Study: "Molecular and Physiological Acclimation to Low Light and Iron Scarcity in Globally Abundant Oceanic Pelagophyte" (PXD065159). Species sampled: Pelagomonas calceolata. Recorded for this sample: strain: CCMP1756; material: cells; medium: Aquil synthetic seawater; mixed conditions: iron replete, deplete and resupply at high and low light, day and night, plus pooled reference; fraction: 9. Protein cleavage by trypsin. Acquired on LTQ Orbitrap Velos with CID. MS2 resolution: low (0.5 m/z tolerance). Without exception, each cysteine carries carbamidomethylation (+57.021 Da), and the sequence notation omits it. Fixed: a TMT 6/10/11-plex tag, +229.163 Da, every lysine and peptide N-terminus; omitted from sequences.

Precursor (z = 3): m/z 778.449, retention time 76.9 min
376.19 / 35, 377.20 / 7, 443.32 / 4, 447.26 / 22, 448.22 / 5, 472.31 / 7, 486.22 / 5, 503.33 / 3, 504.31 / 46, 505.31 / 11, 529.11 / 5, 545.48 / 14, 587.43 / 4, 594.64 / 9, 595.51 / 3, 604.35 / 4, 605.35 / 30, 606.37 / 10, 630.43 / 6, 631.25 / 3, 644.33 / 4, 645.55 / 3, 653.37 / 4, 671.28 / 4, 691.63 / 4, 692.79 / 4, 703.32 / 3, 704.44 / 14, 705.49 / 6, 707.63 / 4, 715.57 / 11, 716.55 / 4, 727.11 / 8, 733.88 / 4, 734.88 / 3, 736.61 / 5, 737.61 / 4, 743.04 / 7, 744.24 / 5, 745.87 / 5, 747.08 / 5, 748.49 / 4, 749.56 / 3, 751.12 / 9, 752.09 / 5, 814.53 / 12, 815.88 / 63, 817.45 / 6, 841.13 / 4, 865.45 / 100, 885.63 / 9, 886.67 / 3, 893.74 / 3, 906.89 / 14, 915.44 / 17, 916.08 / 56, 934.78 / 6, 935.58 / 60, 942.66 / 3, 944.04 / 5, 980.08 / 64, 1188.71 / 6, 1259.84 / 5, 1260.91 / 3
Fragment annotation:
y1 +K: 376.19
y2 +A: 447.26
y3 +G: 504.31
y4 +T: 605.35
y5 +V: 704.44
y6 +L: 817.45
b4: 644.33
b5 +A: 715.57
b6 +V: 814.53
b7 +A: 885.63
b8 +G: 942.66
b9++ +M(+15.99): 545.48
b10 +V: 1188.71
b10++: 594.64
b11++ +A: 630.43
b14++ +QEL: 815.88
b15++ +V: 865.45
b16++ +T: 915.44
b17++ +G: 944.04
y4-H2O: 587.43
a3: 503.33
b16-H2O++ or b16-NH3++: 906.89
y1 isotope: 377.20
y2 isotope: 448.22
y3 isotope: 505.31
y4 isotope: 606.37
y5 isotope: 705.49
b5 isotope: 716.55
b7 isotope: 886.67
ID: VAMIAVAGM(+15.99)VAQELVTGAK
Estimated probability: 99%
Molecular formula: C97[13C]8H183N23[15N]2O29S2 | Cleavages seen: 14 of 18 | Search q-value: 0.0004 | Protein: Plastid light harvesting protein (PECAL_2P03570, A0A8J2WT76) | Position in protein: 235-253 | Species: Pelagomonas calceolata | Observed mass: 2332.325 Da | Order not shown by the fragments: V1-I4, Q12-E13